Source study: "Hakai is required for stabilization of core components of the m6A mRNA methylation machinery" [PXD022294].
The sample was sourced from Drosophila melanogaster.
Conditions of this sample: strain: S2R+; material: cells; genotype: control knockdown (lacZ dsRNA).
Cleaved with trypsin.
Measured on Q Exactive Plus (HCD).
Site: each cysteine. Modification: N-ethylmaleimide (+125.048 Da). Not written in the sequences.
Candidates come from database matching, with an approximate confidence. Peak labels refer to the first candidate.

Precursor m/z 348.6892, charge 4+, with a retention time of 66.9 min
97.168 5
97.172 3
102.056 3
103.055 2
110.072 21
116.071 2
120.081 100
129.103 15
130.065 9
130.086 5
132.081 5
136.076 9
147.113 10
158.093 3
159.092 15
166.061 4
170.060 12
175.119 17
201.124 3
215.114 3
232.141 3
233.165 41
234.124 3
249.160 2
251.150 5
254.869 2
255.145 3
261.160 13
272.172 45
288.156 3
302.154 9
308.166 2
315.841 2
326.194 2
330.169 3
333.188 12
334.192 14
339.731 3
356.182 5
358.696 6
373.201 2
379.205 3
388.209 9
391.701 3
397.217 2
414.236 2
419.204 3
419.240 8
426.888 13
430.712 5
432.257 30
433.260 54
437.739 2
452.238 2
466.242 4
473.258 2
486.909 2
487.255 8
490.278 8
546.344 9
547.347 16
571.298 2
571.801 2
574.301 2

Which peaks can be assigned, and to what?
175.119 y1 | 272.172 y2 | 419.240 y3 | 490.278 y4 | 571.298 y9 2+ | 426.888 y10 3+ | 251.150 b2 | 358.696 b6 2+ | 487.255 b8 2+ | 158.093 y1-NH3 | 255.145 y2-NH3 | 330.169 y5-NH3 2+ | 433.260 b4-NH3 | 466.242 internal HKAE | 102.056 Imm-E | 110.072 Imm-H | 120.081 Imm-F | 159.092 Imm-W | 571.801 y9 2+ isotope

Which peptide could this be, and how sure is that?
#1 IHKAEHWAFPR (0.99)

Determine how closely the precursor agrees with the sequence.
Since the calculated m/z is 348.6887, the error works out to +1.3 ppm.

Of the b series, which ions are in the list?
b2, b6 and b8.